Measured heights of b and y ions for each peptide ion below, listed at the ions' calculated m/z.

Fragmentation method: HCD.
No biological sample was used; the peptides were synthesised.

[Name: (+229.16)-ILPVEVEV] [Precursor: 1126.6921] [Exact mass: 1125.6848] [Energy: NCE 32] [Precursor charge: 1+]
* 343.254 -> 69 b1
* 456.338 -> 100 b2
* 553.391 -> 6 b3
* 652.460 -> 16 b4
* 671.361 -> 8 y6
* 781.502 -> 40 b5
* 784.445 -> 5 y7
* 880.570 -> 16 b6
* 1009.613 -> 14 b7

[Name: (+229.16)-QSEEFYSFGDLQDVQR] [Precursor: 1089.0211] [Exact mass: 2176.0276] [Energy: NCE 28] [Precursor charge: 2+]
* 175.119 -> 34 y1
* 303.178 -> 13 y2
* 358.229 -> 58 b1
* 402.246 -> 100 y3
* 445.261 -> 17 b2
* 517.273 -> 12 y4
* 574.303 -> 33 b3
* 645.331 -> 8 y5
* 703.346 -> 37 b4
* 758.416 -> 89 y6
* 850.414 -> 25 b5
* 873.442 -> 4 y7
* 930.464 -> 13 y8
* 1013.478 -> 23 b6
* 1077.532 -> 9 y9
* 1100.510 -> 13 b7
* 1164.564 -> 13 y10
* 1247.578 -> 5 b8
* 1304.600 -> 2 b9
* 1327.628 -> 7 y11
* 1419.627 -> 15 b10
* 1474.696 -> 5 y12
* 1603.739 -> 2 y13
* 1775.796 -> 1 b13
* 1819.813 -> 1 y15

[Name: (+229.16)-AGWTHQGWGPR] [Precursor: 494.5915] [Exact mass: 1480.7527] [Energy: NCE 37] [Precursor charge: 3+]
* 175.119 -> 13 y1
* 272.172 -> 9 y2
* 301.207 -> 10 b1
* 329.193 -> 23 y3
* 358.229 -> 29 b2
* 391.711 -> 15 b5^2
* 419.209 -> 14 y7^2
* 455.740 -> 13 b6^2
* 469.733 -> 2 y8^2
* 484.251 -> 9 b7^2
* 515.273 -> 16 y4
* 544.308 -> 60 b3
* 572.294 -> 100 y5
* 591.284 -> 2 y10^2
* 605.801 -> 6 b9^2
* 645.356 -> 78 b4
* 654.328 -> 2 b10^2
* 700.353 -> 73 y6
* 782.415 -> 9 b5
* 837.411 -> 14 y7
* 938.459 -> 3 y8

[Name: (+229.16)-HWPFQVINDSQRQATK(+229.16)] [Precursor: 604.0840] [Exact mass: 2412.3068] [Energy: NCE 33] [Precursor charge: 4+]
* 277.158 -> 14 b2^2
* 325.684 -> 29 b3^2
* 367.229 -> 43 b1
* 376.276 -> 13 y1
* 399.218 -> 24 b4^2
* 416.764 -> 1 y5^2
* 463.248 -> 81 b5^2
* 477.323 -> 5 y2
* 480.793 -> 3 y6^2
* 512.782 -> 24 b6^2
* 524.309 -> 38 y7^2
* 548.361 -> 4 y3
* 553.308 -> 61 b2
* 569.324 -> 2 b7^2
* 581.823 -> 22 y8^2
* 621.009 -> 5 y14^3
* 638.844 -> 96 y9^2
* 650.361 -> 1 b3
* 676.419 -> 3 y4
* 683.036 -> 2 y15^3
* 683.859 -> 1 b9^2
* 695.386 -> 100 y10^2
* 744.920 -> 67 y11^2
* 797.430 -> 15 b4
* 808.950 -> 42 y12^2
* 882.484 -> 13 y13^2
* 925.488 -> 7 b5
* 931.010 -> 4 y14^2
* 1024.557 -> 3 b6

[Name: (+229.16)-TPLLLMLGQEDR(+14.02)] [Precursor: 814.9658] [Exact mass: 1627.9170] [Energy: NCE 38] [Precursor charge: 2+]
* 189.135 -> 69 y1
* 304.162 -> 25 y2
* 331.218 -> 100 b1
* 428.271 -> 1 b2
* 433.204 -> 2 y3
* 541.355 -> 22 b3
* 561.263 -> 3 y4
* 618.284 -> 15 y5
* 649.860 -> 1 y11^2
* 654.439 -> 29 b4
* 731.368 -> 13 y6
* 767.523 -> 26 b5
* 862.409 -> 20 y7
* 898.563 -> 19 b6
* 975.493 -> 22 y8
* 1011.647 -> 8 b7
* 1068.669 -> 4 b8
* 1088.577 -> 15 y9
* 1196.727 -> 1 b9
* 1201.661 -> 6 y10
* 1298.714 -> 69 y11
* 1325.770 -> 2 b10
* 1440.797 -> 4 b11

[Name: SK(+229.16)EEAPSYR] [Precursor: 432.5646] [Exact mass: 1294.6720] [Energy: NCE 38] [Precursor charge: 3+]
* 175.119 -> 25 y1
* 261.637 -> 39 y4^2
* 287.674 -> 3 b3^2
* 338.182 -> 8 y2
* 425.214 -> 36 y3
* 445.297 -> 77 b2
* 522.267 -> 100 y4
* 574.340 -> 37 b3
* 593.304 -> 33 y5
* 604.827 -> 1 y8^2
* 703.382 -> 17 b4
* 722.347 -> 8 y6
* 774.419 -> 3 b5
* 851.389 -> 4 y7

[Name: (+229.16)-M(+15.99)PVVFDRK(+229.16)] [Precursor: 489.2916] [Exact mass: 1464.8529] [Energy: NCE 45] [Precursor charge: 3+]
* 266.692 -> 100 y2^2
* 324.206 -> 12 y3^2
* 376.276 -> 83 y1
* 377.206 -> 41 b1
* 397.740 -> 7 y4^2
* 447.274 -> 11 y5^2
* 474.258 -> 3 b2
* 496.808 -> 9 y6^2
* 532.377 -> 11 y2
* 545.335 -> 86 y7^2
* 573.327 -> 11 b3
* 647.404 -> 5 y3
* 794.472 -> 12 y4
* 893.541 -> 17 y5
* 992.609 -> 4 y6

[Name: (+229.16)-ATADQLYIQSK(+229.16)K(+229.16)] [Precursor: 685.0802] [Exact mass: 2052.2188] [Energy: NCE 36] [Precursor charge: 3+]
* 301.207 -> 37 b1
* 367.270 -> 5 y2^2
* 376.276 -> 35 y1
* 402.255 -> 22 b2
* 410.786 -> 16 y3^2
* 473.292 -> 19 b3
* 474.816 -> 30 y4^2
* 531.358 -> 29 y5^2
* 588.319 -> 100 b4
* 612.889 -> 30 y6^2
* 669.431 -> 15 y7^2
* 716.378 -> 92 b5
* 733.461 -> 41 y8^2
* 790.974 -> 15 y9^2
* 820.566 -> 48 y3
* 826.493 -> 17 y10^2
* 829.462 -> 85 b6
* 839.482 -> 15 b11^2
* 877.017 -> 32 y11^2
* 992.525 -> 56 b7
* 1061.708 -> 42 y5
* 1105.609 -> 24 b8
* 1224.772 -> 33 y6
* 1233.668 -> 10 b9
* 1320.700 -> 4 b10
* 1337.856 -> 9 y7
* 1465.914 -> 2 y8
* 1580.941 -> 3 y9

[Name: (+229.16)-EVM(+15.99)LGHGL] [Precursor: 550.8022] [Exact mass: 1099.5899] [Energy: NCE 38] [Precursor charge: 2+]
* 132.102 -> 5 y1
* 189.123 -> 8 y2
* 326.182 -> 82 y3
* 359.213 -> 32 b1
* 383.204 -> 19 y4
* 456.744 -> 58 b6^2
* 458.281 -> 56 b2
* 485.255 -> 47 b7^2
* 496.288 -> 10 y5
* 605.317 -> 74 b3
* 643.323 -> 2 y6
* 718.401 -> 35 b4
* 775.422 -> 100 b5